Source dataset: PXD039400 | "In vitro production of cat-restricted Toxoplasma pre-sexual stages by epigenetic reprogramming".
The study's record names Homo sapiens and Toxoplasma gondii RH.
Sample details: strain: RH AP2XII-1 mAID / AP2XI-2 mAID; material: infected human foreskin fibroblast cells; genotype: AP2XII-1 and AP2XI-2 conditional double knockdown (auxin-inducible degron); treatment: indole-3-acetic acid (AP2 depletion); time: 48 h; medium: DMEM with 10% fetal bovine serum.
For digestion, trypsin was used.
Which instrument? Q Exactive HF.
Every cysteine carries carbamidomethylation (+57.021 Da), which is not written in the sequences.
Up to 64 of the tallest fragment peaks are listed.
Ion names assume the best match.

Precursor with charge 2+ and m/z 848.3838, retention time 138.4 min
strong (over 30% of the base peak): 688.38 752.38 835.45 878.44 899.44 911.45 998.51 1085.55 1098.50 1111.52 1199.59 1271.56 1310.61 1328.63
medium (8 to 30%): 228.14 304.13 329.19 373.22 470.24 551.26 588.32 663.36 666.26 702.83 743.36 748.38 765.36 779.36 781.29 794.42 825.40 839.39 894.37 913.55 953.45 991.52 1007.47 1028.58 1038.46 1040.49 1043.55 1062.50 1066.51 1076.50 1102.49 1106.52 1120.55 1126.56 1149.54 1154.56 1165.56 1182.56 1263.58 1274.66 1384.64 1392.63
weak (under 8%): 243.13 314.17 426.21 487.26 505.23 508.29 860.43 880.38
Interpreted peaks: {"508.29": "y4", "752.38": "y6", "899.44": "y7", "1062.50": "y8", "1149.54": "y9", "1263.58": "y10", "1392.63": "y11", "304.13": "b3", "688.38": "y6-64", "835.45": "y7-64", "998.51": "y8-64", "1085.55": "y9-64", "1199.59": "y10-64", "1328.63": "y11-64", "880.38": "b8-64", "839.39": "precursor-18^2+"}
Rank 1: M[Oxidation]GVENSYFPM[Oxidation]FVSR
Probability correct: 90%
Also possible: n/a
Mods: oxidation on M1 and oxidation on M10
Chemical formula: C75H110N18O23S2
Error: +5.8 ppm
Matched intensity: 44%
Backbone bonds with an ion: 7 of 13
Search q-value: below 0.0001
Precursor neutral mass: 1694.753 Da
Order taken from the database: M1-V3, P9-M10, F11-R14